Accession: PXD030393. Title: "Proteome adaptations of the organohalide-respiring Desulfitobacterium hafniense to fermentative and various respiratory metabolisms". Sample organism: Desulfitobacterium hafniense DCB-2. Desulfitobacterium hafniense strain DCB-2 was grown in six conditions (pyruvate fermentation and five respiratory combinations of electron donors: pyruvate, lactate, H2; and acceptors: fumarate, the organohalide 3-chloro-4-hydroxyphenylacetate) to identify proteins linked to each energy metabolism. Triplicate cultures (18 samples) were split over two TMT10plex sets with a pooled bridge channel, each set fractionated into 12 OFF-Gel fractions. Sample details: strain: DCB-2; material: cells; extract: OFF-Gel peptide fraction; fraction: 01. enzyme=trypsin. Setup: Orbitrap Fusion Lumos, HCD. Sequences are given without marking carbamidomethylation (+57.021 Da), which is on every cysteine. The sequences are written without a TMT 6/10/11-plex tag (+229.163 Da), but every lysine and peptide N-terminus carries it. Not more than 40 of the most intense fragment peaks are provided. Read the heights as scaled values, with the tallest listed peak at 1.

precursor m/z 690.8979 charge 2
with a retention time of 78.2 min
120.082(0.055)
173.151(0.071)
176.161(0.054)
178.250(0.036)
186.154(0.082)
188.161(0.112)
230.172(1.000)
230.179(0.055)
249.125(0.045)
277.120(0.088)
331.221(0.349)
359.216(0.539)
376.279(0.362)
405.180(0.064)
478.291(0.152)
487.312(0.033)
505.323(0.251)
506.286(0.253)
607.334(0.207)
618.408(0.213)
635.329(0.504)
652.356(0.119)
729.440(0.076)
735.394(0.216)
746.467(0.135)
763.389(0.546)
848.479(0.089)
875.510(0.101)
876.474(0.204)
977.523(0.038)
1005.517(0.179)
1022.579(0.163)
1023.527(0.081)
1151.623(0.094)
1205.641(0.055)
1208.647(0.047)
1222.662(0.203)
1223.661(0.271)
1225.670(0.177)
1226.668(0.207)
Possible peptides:
1) EFEQLEK: 0.99
Modifications: only the fixed ones; Calculated mass: 1379.7702 Da; Precursor mass error: +8.0 ppm; Intensity explained: 78%; Bond coverage: 6 of 6; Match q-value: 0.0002; Source protein: Probable nitronate monooxygenase (Dhaf_3819, B8FRS5); Protein positions: 240-246; Taxon: Desulfitobacterium hafniense
Identified fragments:
120.082: Imm-F
230.172: whole tag
249.125: internal-FE-28
277.120: internal-FE
331.221: a1
359.216: b1
376.279: y1
405.180: internal-FEQ
478.291: a2
487.312: y2-18
505.323: y2
506.286: b2
607.334: a3
618.408: y3
635.329: b3
729.440: y4-17
735.394: a4
746.467: y4
763.389: b4
848.479: a5
875.510: y5
876.474: b5
977.523: a6
1005.517: b6
1022.579: y6